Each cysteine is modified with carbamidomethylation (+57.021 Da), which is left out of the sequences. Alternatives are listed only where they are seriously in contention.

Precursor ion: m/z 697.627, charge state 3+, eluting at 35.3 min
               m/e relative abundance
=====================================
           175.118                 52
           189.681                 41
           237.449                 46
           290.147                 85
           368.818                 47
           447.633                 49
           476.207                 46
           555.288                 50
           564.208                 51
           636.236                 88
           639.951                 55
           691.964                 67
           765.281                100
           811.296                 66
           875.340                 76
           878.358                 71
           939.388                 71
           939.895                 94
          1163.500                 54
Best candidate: VNKECCHGDLLECADDR (99%)
Modified residues: only the fixed ones; Elemental formula: C81H131N27O32S3; Calculated monoisotopic mass: 2089.8616 Da; Backbone bonds with an ion: 9 of 16; Protein's organism: Mus musculus; Precursor neutral mass: 2089.859 Da
Annotation: 765.281 (y6), 939.895 (y15^2 iso1), 636.236 (y5), 290.147 (y2), 875.340 (y14^2), 878.358 (y7), 939.388 (y15^2), 691.964 (prec-NH3^3), 1163.500 (y10), 175.118 (y1), 476.207 (y4)

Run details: Source species: Mus musculus. The sample: material: platelet lysate; extract: HILIC glycopeptide enrichment of tryptic peptides. The enzyme used for digestion was trypsin. The instrument was Orbitrap Exploris 480, and the fragmentation method was HCD.